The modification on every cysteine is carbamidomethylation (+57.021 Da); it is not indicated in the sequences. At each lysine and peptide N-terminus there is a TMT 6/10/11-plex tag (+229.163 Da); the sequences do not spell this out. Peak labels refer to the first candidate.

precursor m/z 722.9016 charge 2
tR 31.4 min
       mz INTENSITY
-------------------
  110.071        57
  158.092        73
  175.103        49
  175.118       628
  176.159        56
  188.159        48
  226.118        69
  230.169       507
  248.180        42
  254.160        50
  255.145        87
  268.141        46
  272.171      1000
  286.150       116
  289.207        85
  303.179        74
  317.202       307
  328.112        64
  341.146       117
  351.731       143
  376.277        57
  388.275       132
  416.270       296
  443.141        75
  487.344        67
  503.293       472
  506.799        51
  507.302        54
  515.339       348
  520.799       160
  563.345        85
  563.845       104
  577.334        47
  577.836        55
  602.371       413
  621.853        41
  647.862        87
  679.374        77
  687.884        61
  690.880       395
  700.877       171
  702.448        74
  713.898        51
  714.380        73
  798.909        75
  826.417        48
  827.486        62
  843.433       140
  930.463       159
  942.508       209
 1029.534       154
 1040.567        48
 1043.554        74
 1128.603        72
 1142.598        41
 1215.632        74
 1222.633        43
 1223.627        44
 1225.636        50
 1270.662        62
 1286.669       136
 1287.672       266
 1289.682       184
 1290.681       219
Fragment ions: y1 = 175.118, y2 = 303.179, y4 = 503.293, y7 = 843.433, y8 = 930.463, y9 = 1029.534, y10 = 1128.603, b1 = 317.202, b2 = 416.270, b3 = 515.339, b4 = 602.371, b6 = 827.486, b7 = 942.508, b8 = 1043.554, y1-NH3 = 158.092, y2-NH3 = 286.150, a1 = 289.207, a2 = 388.275, a3 = 487.344, precursor-H2O²⁺ = 713.898, precursor-NH3²⁺ = 714.380, int(PQ) = 226.118, int(PQD) = 341.146, whole tag = 230.169
Ranking: {"SVVSPQDTVQR": "99%"}
Chemical formula: C58[13C]4H106N17[15N]O21 | Monoisotopic mass: 1443.7884 Da | Explained intensity: 51% | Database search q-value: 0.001 | Cleavage: one end was not made by the enzyme

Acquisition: Species in the dataset: Homo sapiens and Mus musculus. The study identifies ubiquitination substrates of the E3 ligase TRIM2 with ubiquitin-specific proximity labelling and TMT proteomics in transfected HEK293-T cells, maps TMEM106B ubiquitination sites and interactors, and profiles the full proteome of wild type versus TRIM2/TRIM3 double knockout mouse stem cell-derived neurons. Sample details: method: TMT isobaric labelling, high pH reversed-phase fractionation, nanoLC-MS/MS DDA; fraction: fraction 7. The digest was prepared with trypsin. Fragmentation: HCD.